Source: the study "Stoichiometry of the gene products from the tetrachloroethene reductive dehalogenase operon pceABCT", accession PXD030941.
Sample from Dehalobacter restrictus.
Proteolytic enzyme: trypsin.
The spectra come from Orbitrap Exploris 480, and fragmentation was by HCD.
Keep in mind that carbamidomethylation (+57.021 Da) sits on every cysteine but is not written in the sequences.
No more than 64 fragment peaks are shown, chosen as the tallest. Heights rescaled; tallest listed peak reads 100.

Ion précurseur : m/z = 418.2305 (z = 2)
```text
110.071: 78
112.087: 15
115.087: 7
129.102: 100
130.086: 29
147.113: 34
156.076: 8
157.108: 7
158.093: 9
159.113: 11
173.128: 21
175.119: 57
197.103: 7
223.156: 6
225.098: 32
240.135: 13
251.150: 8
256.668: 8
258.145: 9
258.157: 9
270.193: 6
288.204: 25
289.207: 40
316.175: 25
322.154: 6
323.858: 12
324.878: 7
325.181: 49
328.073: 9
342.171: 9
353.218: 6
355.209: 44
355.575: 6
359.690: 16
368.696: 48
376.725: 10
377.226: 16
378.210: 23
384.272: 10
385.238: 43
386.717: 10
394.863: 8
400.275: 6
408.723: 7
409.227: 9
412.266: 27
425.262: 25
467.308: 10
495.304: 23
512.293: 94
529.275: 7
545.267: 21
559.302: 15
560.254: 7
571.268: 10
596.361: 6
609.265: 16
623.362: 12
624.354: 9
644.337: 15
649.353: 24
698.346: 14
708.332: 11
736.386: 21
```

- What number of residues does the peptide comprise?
  Residues: 7.

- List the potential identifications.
  VSHSHIR
Posterior probability: 0.99

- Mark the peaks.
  {"y4": 512.293, "imm. H": 110.071, "y1": 175.119, "y5^2": 325.181, "y6^2": 368.696, "y2": 288.204, "y5-18^2": 316.175, "y3": 425.262, "y5": 649.353, "y6": 736.386, "y6-18^2": 359.690, "imm. R-17": 112.087, "a2": 159.113, "precursor-18^2": 409.227, "y1-17": 158.093, "y1-18": 157.108, "y2-18": 270.193}

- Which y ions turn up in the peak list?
  y1, y2, y3, y4, y5 and y6.

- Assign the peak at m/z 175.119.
  The peak at m/z 175.119 is y1: the last residue (R), charge 1+.

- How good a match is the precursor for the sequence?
  m/z (calc) = 418.2303; error = +0.5 ppm.